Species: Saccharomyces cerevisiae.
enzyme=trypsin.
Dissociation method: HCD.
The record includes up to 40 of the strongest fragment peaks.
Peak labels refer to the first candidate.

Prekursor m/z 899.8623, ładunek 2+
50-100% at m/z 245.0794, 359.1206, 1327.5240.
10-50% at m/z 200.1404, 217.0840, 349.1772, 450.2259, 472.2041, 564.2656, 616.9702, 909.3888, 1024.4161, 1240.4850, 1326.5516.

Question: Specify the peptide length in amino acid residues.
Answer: 16 residues.

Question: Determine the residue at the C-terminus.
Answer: K, that is, lysine.

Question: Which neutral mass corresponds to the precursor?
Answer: Mass (neutral) 1797.710 Da, computed as (m/z − 1.00728) × 2.

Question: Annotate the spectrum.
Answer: 217.0840 = a_2 | 245.0794 = b_2 | 349.1772 = y_3 | 359.1206 = b_3 | 450.2259 = y_4 | 472.2041 = b_4 | 564.2656 = y_5 | 909.3888 = y_8 | 1024.4161 = y_9 | 1240.4850 = y_11 | 1327.5240 = y_12

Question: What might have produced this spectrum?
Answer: DENISSEN(deam)SEENTSDK (very strong)

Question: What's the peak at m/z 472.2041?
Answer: m/z 472.2041 is assigned as b_4, that is, the first 4 residues (DENI), charge 1+.

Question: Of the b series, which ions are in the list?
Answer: b2, b3 and b4.

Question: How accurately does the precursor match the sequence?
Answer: Against the calculated m/z of 899.8585, the error is +4.2 ppm.